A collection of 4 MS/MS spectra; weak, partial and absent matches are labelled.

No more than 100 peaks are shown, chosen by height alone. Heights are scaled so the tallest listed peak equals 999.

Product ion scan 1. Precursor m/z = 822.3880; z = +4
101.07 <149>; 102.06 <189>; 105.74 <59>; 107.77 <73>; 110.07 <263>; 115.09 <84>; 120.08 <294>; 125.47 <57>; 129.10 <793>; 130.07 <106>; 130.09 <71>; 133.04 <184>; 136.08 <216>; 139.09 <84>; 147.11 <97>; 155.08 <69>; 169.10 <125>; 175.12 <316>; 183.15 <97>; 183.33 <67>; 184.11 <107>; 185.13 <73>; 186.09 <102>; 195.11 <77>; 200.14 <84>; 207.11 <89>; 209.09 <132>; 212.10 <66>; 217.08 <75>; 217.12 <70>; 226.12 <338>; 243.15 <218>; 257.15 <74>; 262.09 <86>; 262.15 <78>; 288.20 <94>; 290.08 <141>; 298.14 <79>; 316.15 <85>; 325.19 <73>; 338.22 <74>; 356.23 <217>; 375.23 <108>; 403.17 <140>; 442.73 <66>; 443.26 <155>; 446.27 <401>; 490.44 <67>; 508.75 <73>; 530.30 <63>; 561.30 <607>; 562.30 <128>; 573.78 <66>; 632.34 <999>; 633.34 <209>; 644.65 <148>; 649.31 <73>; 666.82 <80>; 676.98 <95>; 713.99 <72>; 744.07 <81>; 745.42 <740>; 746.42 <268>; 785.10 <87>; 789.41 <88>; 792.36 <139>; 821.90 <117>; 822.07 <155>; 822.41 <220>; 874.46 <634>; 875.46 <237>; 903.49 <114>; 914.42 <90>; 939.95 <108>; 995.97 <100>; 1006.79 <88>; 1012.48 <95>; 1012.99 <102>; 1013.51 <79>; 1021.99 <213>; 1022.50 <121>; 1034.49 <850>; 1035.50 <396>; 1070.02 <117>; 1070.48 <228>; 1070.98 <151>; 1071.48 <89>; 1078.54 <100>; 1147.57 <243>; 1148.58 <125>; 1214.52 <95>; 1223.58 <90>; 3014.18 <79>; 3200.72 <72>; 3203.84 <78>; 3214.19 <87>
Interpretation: unknown

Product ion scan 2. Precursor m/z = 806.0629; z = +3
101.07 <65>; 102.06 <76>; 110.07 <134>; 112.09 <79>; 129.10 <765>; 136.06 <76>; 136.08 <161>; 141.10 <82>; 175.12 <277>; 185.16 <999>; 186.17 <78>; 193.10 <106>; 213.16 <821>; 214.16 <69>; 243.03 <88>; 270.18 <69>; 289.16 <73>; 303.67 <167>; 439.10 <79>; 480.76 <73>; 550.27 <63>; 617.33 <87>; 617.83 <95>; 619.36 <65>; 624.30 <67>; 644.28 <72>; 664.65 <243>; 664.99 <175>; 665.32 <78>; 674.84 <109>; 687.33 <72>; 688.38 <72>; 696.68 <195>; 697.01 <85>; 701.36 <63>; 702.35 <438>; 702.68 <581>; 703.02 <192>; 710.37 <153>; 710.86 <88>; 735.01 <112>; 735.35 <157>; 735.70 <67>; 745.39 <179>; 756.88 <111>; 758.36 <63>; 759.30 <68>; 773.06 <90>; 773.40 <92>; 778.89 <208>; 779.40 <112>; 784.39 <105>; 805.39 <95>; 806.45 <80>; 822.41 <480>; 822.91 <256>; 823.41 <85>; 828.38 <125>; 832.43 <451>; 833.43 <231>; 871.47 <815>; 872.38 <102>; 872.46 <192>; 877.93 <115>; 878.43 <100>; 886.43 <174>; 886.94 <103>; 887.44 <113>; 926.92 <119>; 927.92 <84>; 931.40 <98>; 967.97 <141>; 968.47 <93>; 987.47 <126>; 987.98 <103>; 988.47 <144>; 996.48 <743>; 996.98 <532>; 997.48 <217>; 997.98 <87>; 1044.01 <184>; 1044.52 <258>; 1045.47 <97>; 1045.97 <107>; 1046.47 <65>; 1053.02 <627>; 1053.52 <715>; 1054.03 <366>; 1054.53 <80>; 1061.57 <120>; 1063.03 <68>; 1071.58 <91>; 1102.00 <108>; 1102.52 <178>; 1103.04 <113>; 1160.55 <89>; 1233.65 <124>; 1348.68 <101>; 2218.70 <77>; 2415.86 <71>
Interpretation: no confident match

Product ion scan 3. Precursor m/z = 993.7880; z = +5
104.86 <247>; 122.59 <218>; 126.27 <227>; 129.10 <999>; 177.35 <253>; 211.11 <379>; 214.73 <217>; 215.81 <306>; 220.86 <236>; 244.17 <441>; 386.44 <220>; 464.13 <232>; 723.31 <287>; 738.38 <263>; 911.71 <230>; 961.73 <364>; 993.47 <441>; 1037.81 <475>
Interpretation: unassigned

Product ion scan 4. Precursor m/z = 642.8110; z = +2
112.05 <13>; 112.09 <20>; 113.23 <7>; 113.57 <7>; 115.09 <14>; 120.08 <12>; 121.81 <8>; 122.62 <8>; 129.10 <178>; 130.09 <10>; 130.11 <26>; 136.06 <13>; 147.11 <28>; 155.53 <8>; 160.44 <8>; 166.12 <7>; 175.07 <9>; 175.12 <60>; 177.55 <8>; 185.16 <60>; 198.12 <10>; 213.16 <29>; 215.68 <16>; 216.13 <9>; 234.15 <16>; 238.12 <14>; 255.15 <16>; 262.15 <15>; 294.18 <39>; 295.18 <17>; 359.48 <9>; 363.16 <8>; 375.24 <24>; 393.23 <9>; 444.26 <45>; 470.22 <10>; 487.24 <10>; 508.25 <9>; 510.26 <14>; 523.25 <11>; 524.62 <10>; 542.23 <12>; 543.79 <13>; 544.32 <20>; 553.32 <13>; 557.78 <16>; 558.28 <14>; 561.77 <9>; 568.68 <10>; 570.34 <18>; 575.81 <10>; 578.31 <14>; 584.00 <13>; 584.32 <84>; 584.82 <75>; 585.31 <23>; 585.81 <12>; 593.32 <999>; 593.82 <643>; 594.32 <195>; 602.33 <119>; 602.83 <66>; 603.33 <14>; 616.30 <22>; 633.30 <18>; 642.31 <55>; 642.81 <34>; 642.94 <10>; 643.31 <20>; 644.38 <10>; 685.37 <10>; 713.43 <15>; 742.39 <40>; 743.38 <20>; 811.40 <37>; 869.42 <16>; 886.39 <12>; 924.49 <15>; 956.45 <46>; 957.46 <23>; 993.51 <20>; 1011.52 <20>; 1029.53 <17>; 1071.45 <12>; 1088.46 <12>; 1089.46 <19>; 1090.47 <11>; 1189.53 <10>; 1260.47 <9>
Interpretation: unidentified

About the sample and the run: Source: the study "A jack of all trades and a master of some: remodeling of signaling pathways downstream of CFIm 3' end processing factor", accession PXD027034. Species of origin: Homo sapiens. Instrument for these spectra: Q Exactive HF.